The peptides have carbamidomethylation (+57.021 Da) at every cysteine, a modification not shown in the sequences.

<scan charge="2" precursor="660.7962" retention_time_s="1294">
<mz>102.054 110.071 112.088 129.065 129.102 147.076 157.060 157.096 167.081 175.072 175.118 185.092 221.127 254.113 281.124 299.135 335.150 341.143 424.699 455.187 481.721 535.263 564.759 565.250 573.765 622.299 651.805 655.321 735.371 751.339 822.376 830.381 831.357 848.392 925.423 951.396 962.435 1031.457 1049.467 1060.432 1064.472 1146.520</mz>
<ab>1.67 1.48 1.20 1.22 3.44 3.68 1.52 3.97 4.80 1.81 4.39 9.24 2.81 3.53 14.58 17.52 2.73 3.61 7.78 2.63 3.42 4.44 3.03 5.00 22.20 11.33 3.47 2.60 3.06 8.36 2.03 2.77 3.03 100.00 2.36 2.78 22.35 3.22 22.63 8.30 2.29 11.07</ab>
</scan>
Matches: {"SSPSNPESSLCR": "99%"}
PTMs: only the fixed ones | Molecular formula: C51H85N17O22S | Calculated monoisotopic mass: 1319.5776 Da | Mass error: +0.2 ppm | Explained intensity: 89% | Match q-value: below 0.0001 | Taxon: Toxoplasma gondii | Residues the ladder does not order: S9-L10
Annotation: [(102.054, "imm E"), (112.088, "imm R-NH3"), (147.076, "a2"), (157.060, "b2-H2O"), (157.096, "SP-CO internal"), (167.081, "SP-H2O internal"), (175.072, "b2"), (175.118, "y1"), (185.092, "SP internal"), (254.113, "b3-H2O"), (281.124, "PSN-H2O internal"), (299.135, "PSN internal"), (335.150, "y2"), (341.143, "b4-H2O"), (424.699, "y7++"), (455.187, "b5-H2O"), (481.721, "y8++"), (535.263, "y4"), (564.759, "y10-H2O++"), (565.250, "y10-NH3++"), (573.765, "y10++"), (622.299, "y5"), (751.339, "y6"), (830.381, "y7-H2O"), (848.392, "y7"), (962.435, "y8"), (1031.457, "y9-H2O"), (1049.467, "y9"), (1146.520, "y10")]

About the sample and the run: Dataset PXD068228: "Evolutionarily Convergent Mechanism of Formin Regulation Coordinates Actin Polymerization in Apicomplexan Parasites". The sample was prepared from Toxoplasma gondii ME49. Sample conditions: strain: ME49; extract: in-gel tryptic digest. Cleaved with trypsin. Recorded on Orbitrap Eclipse.